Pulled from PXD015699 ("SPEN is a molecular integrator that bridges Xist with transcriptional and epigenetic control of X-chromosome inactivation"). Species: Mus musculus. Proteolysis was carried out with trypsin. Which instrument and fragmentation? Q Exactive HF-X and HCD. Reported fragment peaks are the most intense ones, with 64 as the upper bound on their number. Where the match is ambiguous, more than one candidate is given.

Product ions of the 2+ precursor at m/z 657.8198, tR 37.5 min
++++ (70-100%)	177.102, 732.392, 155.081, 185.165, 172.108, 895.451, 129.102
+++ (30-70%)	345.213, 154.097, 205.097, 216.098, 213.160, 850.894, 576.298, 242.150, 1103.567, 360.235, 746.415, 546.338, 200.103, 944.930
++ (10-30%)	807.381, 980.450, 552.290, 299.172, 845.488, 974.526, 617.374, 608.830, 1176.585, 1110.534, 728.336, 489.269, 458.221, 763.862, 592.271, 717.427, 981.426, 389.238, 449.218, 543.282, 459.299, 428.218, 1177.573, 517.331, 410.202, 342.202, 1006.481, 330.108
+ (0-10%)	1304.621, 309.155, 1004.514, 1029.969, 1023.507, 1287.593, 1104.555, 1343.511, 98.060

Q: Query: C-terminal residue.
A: Lysine (K)

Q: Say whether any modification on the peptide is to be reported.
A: No, there is none to report.

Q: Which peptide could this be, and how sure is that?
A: GFSQYGVSGSPTK
Confidence: firm, 99%

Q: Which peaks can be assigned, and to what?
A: y1-H2O (129.102) | a2 (177.102) | b2 (205.097) | y3 (345.213) | y5 (489.269) | y6 (576.298) | y8 (732.392) | y9 (895.451) | y10-NH3 (1006.481) | y10 (1023.507) | y11 (1110.534)
Apparently also in the isolation window: VLEEVESLNRK (2+), giving b2 (213.160) | b3 (342.202) | y5 (617.374) | y6 (746.415) | y7 (845.488) | y8 (974.526) | y9 (1103.567)